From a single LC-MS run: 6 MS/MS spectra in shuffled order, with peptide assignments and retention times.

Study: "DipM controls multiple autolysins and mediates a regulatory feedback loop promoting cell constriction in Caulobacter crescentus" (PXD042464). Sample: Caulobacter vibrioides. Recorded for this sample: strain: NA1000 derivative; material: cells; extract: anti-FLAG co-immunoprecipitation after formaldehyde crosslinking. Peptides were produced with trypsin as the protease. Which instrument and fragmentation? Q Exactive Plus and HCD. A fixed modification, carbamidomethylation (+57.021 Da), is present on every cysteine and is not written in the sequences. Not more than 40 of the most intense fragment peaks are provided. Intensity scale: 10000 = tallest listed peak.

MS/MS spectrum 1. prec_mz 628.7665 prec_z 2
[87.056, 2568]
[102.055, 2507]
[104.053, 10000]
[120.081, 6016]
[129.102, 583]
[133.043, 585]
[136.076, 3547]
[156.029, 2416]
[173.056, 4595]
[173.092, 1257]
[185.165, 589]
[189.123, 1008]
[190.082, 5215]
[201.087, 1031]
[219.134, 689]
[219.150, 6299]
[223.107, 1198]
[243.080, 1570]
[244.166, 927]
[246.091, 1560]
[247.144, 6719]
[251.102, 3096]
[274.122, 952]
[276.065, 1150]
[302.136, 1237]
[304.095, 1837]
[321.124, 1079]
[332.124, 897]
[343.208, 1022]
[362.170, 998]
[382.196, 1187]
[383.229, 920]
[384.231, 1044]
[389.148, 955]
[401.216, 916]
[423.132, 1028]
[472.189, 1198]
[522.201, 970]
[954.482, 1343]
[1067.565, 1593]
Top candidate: VFDCLTAEMNG
Posterior probability: 99%
Could also be: nothing close
What each peak is: 190.082: y2+, 321.124: y3+, 247.144: b2+, 362.170: b3+, 522.201: b4+, 173.056: y2-NH3+, 304.095: y3-NH3+, 219.150: a2+, 173.092: int. TA, 201.087: int. AE, 246.091: int. MN, 274.122: int. CL, 276.065: int. DC, 302.136: int. TAE, 389.148: int. DCL, 423.132: int. FDC, 87.056: immonium N, 102.055: immonium E, 104.053: immonium M, 120.081: immonium F, 133.043: immonium C(cam)
RT (min): 45.1

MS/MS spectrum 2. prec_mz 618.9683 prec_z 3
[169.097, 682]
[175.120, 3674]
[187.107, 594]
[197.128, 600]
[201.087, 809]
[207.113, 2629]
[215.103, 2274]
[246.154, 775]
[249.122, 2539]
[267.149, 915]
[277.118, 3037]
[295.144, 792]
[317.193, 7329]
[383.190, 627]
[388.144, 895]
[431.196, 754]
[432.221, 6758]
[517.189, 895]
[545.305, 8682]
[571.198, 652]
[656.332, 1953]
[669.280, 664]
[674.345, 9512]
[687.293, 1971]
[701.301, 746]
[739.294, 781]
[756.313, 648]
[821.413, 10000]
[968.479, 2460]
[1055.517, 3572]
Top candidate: VDSNAEALSFFELDAAR
Posterior probability: 99%
Could also be: nothing close
What each peak is: 175.120: y1+, 246.154: y2+, 317.193: y3+, 432.221: y4+, 545.305: y5+, 674.345: y6+, 821.413: y7+, 968.479: y8+, 1055.517: y9+, 215.103: b2+, 687.293: b7+, 656.332: y6-H2O+, 669.280: b7-H2O+, 187.107: a2+, 201.087: int. AE, 249.122: int. FE-CO, 267.149: int. FF-CO, 277.118: int. FE, 295.144: int. FF, 388.144: int. DSNA
RT (min): 62.0

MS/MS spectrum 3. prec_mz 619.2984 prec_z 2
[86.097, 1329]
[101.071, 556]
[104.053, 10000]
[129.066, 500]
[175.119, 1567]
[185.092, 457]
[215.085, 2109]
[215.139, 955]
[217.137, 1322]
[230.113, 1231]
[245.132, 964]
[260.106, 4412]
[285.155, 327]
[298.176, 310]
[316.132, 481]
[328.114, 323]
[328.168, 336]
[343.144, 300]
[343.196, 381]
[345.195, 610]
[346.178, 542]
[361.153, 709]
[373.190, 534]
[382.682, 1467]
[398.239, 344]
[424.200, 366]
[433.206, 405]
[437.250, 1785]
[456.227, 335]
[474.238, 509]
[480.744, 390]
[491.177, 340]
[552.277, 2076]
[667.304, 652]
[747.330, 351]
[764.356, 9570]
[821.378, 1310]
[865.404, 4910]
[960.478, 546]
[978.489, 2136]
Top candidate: GAMLTPDDYVR
Posterior probability: 99%
Could also be: nothing close
What each peak is: 175.119: y1+, 437.250: y3+, 552.277: y4+, 667.304: y5+, 764.356: y6+, 382.682: y6++, 865.404: y7+, 433.206: y7++, 978.489: y8+, 129.066: b2+, 260.106: b3+, 373.190: b4+, 474.238: b5+, 747.330: y6-NH3+, 424.200: y7-H2O++, 960.478: y8-H2O+, 480.744: y8-H2O++, 456.227: b5-H2O+, 101.071: a2+, 345.195: a4+, 215.139: int. LT, 217.137: int. ML-CO, 245.132: int. ML, 328.114: int. PDD, 328.168: int. MLT-H2O, 346.178: int. MLT, 491.177: int. PDDY, 86.097: immonium L/I, 104.053: immonium M
RT (min): 34.5

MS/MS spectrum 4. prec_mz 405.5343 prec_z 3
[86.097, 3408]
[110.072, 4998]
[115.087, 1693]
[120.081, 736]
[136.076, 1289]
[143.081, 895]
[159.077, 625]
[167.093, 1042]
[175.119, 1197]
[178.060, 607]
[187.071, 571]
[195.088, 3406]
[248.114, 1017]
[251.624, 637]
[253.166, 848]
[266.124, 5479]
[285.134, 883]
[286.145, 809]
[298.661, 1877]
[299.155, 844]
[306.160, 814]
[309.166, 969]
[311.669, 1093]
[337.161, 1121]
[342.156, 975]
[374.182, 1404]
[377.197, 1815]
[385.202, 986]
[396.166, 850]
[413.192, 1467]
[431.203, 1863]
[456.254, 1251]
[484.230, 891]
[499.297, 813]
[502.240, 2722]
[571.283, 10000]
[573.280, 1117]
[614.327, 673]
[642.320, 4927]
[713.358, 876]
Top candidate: LRDADAAAGHFA
Posterior probability: 99%
Could also be: nothing close
What each peak is: 374.182: y3+, 431.203: y4+, 502.240: y5+, 251.624: y5++, 573.280: y6+, 456.254: b4+, 571.283: b5+, 286.145: b5++, 642.320: b6+, 713.358: b7+, 413.192: y4-H2O+, 253.166: b2-NH3+, 614.327: a6+, 115.087: int. AA-CO, 143.081: int. AA, 159.077: int. DA-CO, 167.093: int. GH-CO, 187.071: int. DA, 195.088: int. GH, 266.124: int. AGH, 285.134: int. HF, 337.161: int. AAGH, 342.156: int. GHF, 86.097: immonium L/I, 110.072: immonium H, 120.081: immonium F
RT (min): 17.1

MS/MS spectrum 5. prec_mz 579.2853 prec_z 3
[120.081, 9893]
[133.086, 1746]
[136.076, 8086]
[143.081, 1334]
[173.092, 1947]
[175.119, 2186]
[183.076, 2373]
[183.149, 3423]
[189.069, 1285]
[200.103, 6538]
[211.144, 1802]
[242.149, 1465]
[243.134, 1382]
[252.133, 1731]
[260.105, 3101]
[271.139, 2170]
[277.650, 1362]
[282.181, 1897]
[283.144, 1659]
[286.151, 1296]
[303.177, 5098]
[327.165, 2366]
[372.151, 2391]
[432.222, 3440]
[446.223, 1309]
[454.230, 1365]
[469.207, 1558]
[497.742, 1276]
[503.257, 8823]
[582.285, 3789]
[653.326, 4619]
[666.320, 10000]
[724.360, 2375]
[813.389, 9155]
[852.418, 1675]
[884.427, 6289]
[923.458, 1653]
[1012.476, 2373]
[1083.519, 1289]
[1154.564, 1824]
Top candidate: AQGDPIAAQAFYAEGAR
Posterior probability: 99%
Could also be: nothing close
What each peak is: 175.119: y1+, 303.177: y3+, 432.222: y4+, 503.257: y5+, 252.133: y5++, 666.320: y6+, 813.389: y7+, 884.427: y8+, 1012.476: y9+, 1083.519: y10+, 1154.564: y11+, 200.103: b2+, 372.151: b4+, 469.207: b5+, 582.285: b6+, 653.326: b7+, 724.360: b8+, 852.418: b9+, 923.458: b10+, 286.151: y3-NH3+, 497.742: y9-H2O++, 183.076: b2-NH3+, 143.081: int. AA, 183.149: int. PI-CO, 211.144: int. PI, 271.139: int. AAQ, 282.181: int. PIA, 120.081: immonium F, 136.076: immonium Y
RT (min): 39.1

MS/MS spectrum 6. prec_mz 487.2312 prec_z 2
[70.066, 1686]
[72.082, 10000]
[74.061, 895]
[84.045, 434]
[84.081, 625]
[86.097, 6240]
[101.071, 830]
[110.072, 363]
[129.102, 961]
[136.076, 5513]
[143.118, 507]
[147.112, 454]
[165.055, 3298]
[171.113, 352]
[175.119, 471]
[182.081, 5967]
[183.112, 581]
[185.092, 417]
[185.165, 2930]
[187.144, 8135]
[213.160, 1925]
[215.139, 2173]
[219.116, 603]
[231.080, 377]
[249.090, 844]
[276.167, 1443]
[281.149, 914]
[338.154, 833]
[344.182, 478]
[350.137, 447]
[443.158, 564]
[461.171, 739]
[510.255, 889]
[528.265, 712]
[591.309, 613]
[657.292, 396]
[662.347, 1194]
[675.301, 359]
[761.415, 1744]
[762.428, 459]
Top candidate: TLETTM(+15.99)VY
Posterior probability: 98%
Could also be: nothing close
What each peak is: 182.081: y1+, 281.149: y2+, 215.139: b2+, 344.182: b3+, 528.265: b5-H2O+, 675.301: b6-H2O+, 74.061: a1+, 187.144: a2+, 231.080: int. TM(+15.99)-H2O, 249.090: int. TM(+15.99), 350.137: int. TTM(+15.99), 72.082: immonium V, 84.045: immonium E-H2O, 86.097: immonium L/I, 136.076: immonium Y
RT (min): 29.1